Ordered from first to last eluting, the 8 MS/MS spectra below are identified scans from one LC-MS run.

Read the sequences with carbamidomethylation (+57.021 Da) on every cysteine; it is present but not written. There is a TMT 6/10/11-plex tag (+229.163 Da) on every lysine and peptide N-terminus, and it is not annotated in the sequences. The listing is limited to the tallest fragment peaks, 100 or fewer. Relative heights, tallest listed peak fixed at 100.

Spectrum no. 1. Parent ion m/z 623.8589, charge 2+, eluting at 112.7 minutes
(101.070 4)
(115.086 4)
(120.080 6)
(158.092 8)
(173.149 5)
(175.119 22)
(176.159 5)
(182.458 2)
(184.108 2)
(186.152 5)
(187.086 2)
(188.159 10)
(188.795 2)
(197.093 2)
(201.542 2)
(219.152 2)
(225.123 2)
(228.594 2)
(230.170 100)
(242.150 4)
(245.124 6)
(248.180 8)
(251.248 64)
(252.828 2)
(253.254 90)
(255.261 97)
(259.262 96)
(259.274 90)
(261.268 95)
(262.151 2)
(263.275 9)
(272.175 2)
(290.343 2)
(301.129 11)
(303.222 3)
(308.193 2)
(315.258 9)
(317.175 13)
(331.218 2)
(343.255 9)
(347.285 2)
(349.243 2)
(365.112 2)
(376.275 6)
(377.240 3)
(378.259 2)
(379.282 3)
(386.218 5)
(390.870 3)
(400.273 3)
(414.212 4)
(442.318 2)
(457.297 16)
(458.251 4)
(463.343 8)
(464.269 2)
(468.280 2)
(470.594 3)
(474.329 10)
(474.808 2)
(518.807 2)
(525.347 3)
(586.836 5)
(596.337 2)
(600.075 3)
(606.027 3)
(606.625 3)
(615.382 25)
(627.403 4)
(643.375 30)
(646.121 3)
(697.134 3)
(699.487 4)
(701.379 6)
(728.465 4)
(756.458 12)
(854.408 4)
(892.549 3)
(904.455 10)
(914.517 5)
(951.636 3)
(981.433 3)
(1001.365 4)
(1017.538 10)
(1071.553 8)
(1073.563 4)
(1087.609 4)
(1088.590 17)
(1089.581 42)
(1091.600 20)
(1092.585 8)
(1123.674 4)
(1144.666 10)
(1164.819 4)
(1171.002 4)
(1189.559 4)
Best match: LGGWIQTSR
ID confidence: 0.90
Modifications: only the fixed ones | Precursor mass error: -0.0 ppm
Assignments: 101.070 (immonium Q), 158.092 (y1-NH3), 175.119 (y1), 230.170 (cleaved tag), 245.124 (y2-NH3), 262.151 (y2), 315.258 (a1), 343.255 (b1), 400.273 (b2), 457.297 (b3), 615.382 (a4), 643.375 (b4), 728.465 (a5), 756.458 (b5), 904.455 (y8)

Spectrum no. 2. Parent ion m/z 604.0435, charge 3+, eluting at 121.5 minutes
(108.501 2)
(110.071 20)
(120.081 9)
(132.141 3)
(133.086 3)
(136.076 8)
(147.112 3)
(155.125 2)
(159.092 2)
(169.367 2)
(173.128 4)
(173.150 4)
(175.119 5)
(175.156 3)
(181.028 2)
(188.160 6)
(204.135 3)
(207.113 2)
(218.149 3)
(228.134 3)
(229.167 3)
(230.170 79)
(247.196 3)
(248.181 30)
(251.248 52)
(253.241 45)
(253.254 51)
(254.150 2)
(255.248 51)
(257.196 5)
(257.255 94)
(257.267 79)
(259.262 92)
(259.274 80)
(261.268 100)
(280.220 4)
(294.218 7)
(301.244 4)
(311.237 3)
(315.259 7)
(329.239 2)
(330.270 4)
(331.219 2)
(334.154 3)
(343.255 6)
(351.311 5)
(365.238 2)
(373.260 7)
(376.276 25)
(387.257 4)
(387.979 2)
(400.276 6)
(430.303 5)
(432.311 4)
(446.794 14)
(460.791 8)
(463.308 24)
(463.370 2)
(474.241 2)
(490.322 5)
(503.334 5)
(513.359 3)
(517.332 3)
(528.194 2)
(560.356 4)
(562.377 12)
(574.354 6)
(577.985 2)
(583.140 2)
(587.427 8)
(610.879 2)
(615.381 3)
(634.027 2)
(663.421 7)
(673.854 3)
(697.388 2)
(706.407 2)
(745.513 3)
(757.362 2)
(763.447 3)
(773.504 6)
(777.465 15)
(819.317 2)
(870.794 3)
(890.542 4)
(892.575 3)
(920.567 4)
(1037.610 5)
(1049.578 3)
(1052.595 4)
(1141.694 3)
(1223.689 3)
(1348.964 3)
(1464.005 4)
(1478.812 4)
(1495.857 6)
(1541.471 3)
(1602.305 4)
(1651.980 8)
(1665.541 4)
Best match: KWFLNTVSK
ID confidence: 0.90
Modifications: only the fixed ones | Precursor mass error: -1.9 ppm
Assignments: 120.081 (immonium F), 159.092 (immonium W), 230.170 (cleaved tag), 294.218 (b1(2+)), 376.276 (y1), 387.257 (b2(2+)), 460.791 (b3(2+)), 463.308 (y2), 517.332 (b4(2+)), 562.377 (y3), 574.354 (b5(2+)), 587.427 (b1), 663.421 (y4), 745.513 (a2), 773.504 (b2), 777.465 (y5), 890.542 (y6), 892.575 (a3), 920.567 (b3), 1037.610 (y7), 1223.689 (y8)

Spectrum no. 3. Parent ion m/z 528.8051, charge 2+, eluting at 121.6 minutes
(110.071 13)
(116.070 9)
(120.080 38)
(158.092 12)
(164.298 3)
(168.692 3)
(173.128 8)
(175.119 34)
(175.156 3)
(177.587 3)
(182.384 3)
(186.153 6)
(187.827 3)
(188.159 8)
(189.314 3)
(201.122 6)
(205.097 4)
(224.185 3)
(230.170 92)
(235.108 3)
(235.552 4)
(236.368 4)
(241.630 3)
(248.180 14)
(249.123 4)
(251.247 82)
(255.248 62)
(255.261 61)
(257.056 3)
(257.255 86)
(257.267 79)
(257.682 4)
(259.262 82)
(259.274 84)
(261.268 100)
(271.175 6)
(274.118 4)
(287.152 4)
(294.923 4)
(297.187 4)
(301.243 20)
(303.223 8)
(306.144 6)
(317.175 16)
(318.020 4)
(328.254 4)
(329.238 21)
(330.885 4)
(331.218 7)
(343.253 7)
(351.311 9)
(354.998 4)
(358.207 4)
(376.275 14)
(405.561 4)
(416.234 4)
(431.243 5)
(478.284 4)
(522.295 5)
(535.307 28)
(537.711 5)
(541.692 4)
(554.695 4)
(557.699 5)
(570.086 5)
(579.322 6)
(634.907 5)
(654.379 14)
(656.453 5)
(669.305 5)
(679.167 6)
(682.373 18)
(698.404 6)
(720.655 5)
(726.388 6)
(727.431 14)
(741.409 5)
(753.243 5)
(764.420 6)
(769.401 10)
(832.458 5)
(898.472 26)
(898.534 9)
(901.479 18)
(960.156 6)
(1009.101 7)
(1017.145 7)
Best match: TFGFSLR
ID confidence: 0.90
Modifications: only the fixed ones | Precursor mass error: -1.0 ppm
Assignments: 120.080 (immonium F), 158.092 (y1-NH3), 175.119 (y1), 230.170 (cleaved tag), 271.175 (y2-NH3), 303.223 (a1), 331.218 (b1), 358.207 (y3-NH3), 478.284 (b2), 522.295 (y4), 535.307 (b3), 579.322 (y5), 654.379 (a4), 682.373 (b4), 726.388 (y6), 741.409 (a5), 769.401 (b5)

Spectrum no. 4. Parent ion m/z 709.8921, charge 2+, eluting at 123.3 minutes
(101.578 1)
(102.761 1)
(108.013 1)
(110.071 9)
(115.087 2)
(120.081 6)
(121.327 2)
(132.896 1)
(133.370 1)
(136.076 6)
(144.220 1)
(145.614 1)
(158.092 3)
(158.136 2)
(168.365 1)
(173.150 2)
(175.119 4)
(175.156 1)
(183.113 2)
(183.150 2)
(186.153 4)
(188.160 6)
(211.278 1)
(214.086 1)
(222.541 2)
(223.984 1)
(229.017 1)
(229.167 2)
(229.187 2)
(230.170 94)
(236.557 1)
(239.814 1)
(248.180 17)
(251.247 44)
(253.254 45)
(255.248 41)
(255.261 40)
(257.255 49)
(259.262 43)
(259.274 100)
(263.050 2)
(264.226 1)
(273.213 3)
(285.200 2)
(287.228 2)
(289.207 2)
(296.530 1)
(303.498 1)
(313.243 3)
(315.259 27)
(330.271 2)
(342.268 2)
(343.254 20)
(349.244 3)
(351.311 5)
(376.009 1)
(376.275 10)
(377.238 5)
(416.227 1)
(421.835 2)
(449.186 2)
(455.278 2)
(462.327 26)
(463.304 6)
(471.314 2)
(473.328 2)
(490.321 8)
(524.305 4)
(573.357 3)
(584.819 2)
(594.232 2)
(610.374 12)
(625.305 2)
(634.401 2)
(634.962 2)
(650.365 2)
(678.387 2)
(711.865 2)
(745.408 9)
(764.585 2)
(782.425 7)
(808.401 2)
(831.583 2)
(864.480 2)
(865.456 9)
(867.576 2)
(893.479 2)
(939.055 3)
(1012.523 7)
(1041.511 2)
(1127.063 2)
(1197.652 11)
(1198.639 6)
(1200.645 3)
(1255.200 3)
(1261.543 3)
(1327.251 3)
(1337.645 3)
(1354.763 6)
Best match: IFM[+15.9949]GDFSK
ID confidence: 0.98
Modifications: oxidation on M3 | Precursor mass error: +1.1 ppm
Assignments: 120.081 (immonium F), 230.170 (cleaved tag), 315.259 (a1), 343.254 (b1), 376.275 (y1), 462.327 (a2), 463.304 (y2), 490.321 (b2), 573.357 (b3-CH4SO), 610.374 (y3), 745.408 (b5-CH4SO), 782.425 (y5), 865.456 (y6-CH4SO), 1012.523 (y7-CH4SO)

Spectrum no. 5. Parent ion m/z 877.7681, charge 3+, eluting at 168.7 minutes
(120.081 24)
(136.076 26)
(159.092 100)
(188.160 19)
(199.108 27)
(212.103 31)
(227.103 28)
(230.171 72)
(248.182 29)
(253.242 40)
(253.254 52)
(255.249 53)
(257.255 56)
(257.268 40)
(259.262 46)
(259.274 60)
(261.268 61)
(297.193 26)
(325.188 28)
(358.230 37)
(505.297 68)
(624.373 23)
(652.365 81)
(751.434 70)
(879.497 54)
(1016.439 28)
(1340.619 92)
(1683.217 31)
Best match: QFFVQPEWPGGIYATSSMGGSR
ID confidence: 0.90
Modifications: only the fixed ones | Precursor mass error: +1.3 ppm
Assignments: 120.081 (immonium F), 136.076 (immonium Y), 159.092 (immonium W), 199.108 (internal-PE-CO), 212.103 (internal-PGG), 227.103 (internal-PE), 230.171 (cleaved tag), 325.188 (internal-VQP), 358.230 (b1), 505.297 (b2), 624.373 (a3), 652.365 (b3), 751.434 (b4), 879.497 (b5), 1016.439 (y10), 1340.619 (y14)

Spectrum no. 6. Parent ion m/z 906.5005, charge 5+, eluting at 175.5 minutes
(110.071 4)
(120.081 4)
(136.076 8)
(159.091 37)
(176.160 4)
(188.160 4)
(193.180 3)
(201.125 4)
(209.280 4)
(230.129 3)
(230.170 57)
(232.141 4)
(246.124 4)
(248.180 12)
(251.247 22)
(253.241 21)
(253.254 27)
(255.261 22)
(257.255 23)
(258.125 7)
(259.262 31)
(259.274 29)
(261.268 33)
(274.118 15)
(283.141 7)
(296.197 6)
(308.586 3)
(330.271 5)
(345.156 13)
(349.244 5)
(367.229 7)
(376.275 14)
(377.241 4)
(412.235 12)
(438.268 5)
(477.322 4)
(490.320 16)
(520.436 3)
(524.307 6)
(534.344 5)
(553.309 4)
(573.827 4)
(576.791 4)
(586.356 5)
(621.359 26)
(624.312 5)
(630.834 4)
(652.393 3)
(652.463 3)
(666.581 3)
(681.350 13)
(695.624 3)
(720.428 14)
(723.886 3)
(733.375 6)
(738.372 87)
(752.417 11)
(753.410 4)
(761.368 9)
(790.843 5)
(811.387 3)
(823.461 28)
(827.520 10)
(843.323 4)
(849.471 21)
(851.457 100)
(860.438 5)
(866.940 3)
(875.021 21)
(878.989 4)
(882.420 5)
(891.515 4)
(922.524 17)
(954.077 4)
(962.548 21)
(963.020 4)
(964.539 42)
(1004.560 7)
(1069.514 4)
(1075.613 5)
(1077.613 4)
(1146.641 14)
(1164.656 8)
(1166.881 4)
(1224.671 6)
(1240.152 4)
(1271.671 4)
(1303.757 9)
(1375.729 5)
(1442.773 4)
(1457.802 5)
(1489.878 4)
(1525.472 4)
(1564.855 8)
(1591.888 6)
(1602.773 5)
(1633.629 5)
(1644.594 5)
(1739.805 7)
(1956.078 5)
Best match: HANEGIILSWAVPGQGGLNHVNNKPIEYVIEVMNK
ID confidence: 0.90
Modifications: only the fixed ones | Precursor mass error: -0.2 ppm
Assignments: 110.071 (immonium H), 136.076 (immonium Y), 159.091 (immonium W), 201.125 (internal-LS), 230.129 (internal-WA-CO), 230.170 (cleaved tag), 246.124 (internal-SW-CO), 258.125 (internal-WA), 274.118 (internal-SW), 283.141 (internal-PGQ), 345.156 (internal-SWA), 367.229 (b1), 376.275 (y1), 438.268 (b2), 490.320 (y2), 573.827 (b9-H2O(2+)), 621.359 (y3), 681.350 (b4), 720.428 (y4), 738.372 (b5), 752.417 (b12-NH3(2+)), 823.461 (a6), 849.471 (y5), 851.457 (b6), 962.548 (y6), 964.539 (b7), 1146.641 (b9-H2O), 1164.656 (b9)

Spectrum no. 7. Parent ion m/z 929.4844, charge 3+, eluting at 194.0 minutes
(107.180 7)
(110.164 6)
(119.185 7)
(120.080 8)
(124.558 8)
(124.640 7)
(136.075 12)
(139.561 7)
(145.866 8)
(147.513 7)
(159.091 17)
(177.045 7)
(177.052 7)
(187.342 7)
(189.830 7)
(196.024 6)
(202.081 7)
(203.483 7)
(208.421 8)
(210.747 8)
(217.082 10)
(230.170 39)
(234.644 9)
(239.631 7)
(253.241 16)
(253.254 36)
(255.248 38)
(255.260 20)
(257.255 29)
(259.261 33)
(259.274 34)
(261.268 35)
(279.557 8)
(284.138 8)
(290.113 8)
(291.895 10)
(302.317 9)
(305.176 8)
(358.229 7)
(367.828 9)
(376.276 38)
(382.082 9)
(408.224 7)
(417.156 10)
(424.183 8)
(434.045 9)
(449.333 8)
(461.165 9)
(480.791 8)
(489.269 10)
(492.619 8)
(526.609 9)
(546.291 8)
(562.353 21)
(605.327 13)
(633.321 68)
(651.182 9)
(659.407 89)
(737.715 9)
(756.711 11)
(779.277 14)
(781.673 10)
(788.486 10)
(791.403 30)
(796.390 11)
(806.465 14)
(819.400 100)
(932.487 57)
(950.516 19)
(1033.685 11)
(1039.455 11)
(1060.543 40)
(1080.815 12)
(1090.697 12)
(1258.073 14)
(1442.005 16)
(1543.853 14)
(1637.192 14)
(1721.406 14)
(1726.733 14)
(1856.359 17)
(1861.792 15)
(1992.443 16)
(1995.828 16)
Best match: QMGSWLQVNSEAIYGSFPWK
ID confidence: 0.99
Modifications: only the fixed ones | Precursor mass error: +0.4 ppm
Assignments: 120.080 (immonium F), 136.075 (immonium Y), 159.091 (immonium W), 230.170 (cleaved tag), 358.229 (b1), 376.276 (y1), 489.269 (b2), 546.291 (b3), 562.353 (y2), 605.327 (y8-NH3(2+)), 633.321 (b4), 659.407 (y3), 791.403 (a5), 819.400 (b5), 932.487 (b6), 1060.543 (b7)

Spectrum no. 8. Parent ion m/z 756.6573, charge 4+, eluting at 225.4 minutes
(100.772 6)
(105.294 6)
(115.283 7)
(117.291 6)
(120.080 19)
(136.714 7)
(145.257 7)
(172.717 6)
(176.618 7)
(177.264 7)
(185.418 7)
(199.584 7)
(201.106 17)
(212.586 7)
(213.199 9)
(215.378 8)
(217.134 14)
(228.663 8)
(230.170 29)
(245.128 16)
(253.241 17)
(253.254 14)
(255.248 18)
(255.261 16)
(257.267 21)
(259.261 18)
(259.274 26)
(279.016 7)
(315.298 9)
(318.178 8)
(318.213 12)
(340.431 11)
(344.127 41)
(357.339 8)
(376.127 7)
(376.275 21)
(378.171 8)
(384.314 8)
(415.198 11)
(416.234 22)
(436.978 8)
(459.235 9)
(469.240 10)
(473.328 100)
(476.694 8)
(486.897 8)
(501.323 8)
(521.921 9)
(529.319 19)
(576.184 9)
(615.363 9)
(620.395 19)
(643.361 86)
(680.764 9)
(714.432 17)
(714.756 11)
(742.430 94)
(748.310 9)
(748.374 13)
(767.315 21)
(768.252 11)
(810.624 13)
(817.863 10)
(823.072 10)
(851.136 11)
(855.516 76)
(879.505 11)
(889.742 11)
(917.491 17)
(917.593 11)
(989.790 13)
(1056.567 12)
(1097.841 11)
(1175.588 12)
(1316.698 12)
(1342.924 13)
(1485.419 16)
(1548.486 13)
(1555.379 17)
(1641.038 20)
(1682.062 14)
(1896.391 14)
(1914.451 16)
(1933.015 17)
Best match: ADLNVLPFCSQFIPMDVINFPK
ID confidence: 0.90
Modifications: only the fixed ones | Precursor mass error: -2.2 ppm
Assignments: 120.080 (immonium F), 230.170 (cleaved tag), 344.127 (internal-PMD), 376.127 (internal-CSQ), 376.275 (y1), 416.234 (b2), 473.328 (y2), 501.323 (a3), 529.319 (b3), 615.363 (a4), 620.395 (y3), 643.361 (b4), 714.432 (a5), 742.430 (b5), 767.315 (internal-PFCSQF), 855.516 (b6)

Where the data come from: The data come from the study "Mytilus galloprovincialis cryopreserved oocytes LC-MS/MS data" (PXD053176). The sample material stems from Mytilus galloprovincialis. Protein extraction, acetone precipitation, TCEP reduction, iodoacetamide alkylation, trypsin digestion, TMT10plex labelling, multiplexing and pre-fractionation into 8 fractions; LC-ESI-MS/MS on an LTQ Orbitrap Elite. Protease: trypsin. Mass spectrometer used: LTQ Orbitrap Elite.